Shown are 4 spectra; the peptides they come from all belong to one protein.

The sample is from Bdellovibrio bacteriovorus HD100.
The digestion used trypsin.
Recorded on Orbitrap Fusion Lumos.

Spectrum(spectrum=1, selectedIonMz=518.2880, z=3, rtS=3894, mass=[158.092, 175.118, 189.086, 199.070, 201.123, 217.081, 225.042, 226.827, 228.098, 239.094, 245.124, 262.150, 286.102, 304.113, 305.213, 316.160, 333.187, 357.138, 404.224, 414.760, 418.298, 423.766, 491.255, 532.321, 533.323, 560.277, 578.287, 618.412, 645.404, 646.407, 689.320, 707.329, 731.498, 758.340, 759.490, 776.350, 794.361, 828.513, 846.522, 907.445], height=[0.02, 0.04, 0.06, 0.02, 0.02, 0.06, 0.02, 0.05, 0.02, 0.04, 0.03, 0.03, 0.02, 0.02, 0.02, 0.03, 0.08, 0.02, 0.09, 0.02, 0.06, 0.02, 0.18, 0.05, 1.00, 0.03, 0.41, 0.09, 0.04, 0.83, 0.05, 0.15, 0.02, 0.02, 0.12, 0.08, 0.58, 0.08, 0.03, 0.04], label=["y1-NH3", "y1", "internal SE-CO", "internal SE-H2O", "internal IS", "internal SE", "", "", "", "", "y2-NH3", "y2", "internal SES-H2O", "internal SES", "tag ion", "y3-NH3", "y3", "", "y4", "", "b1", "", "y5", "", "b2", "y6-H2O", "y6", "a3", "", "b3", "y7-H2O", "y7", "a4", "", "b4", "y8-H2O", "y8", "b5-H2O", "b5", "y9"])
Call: [+304.2071]-LDIISESSAASR [99%]

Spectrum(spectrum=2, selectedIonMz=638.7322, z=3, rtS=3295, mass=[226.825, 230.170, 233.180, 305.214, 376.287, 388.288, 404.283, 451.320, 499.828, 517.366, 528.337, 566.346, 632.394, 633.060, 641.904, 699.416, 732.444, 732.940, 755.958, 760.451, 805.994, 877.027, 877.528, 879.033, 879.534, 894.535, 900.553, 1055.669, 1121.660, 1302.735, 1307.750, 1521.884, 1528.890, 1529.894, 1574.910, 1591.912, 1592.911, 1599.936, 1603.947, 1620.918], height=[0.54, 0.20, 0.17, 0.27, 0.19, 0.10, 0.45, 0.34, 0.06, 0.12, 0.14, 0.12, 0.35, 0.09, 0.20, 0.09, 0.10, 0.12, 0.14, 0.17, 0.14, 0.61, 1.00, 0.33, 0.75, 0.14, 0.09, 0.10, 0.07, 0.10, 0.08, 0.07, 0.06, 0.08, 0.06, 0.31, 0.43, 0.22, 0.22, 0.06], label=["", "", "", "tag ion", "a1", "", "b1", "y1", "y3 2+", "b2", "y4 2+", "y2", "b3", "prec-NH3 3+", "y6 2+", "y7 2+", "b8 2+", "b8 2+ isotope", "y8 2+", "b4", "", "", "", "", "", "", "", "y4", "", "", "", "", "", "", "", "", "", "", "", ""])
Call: [+304.2071]-VIDQVGK[+304.2071]DK[+304.2071] [99%]

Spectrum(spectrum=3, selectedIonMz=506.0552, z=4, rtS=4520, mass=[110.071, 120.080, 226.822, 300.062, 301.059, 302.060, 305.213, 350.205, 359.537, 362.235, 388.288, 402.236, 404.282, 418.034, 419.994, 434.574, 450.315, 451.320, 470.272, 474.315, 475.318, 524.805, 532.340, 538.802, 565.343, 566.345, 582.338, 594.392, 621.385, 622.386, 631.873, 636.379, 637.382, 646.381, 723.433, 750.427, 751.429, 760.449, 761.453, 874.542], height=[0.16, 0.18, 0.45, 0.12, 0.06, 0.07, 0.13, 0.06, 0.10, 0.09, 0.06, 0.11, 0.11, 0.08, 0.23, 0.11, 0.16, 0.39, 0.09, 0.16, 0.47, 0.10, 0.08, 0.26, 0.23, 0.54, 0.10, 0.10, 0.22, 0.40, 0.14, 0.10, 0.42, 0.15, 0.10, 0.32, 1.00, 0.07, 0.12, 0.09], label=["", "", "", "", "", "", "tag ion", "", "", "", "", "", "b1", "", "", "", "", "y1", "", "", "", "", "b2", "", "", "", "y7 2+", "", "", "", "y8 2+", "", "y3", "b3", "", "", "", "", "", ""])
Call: [+304.2071]-VQNIVQELRGEK[+304.2071] [99%]

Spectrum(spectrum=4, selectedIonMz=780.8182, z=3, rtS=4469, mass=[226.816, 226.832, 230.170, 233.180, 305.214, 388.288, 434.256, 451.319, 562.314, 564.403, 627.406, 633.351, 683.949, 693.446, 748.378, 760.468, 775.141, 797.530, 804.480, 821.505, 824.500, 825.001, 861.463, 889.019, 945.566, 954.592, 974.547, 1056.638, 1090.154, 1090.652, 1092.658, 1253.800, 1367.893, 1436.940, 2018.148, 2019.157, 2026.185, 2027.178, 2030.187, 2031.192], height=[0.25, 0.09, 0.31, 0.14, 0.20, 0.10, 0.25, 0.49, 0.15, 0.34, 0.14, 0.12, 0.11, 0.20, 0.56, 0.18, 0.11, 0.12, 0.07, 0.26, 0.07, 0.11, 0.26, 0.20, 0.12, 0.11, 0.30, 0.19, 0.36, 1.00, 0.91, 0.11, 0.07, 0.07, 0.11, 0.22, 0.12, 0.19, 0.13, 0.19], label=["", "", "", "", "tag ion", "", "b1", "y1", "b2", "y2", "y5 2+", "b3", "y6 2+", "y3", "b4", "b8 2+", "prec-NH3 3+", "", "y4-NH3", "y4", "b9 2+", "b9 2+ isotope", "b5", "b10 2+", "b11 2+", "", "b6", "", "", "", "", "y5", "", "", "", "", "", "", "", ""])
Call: [+304.2071]-EQADLLLK[+304.2071]QELK[+304.2071] [99%]

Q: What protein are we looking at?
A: Transcription termination/antitermination protein NusA (nusA, Q6MMS7).

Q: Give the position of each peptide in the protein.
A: VIDQVGKDK (12-20), VQNIVQELRGEK (264-275), LDIISESSAASR (341-352), EQADLLLKQELK (444-455).

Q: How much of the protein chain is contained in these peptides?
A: A total of 45 of 462 residues (10%).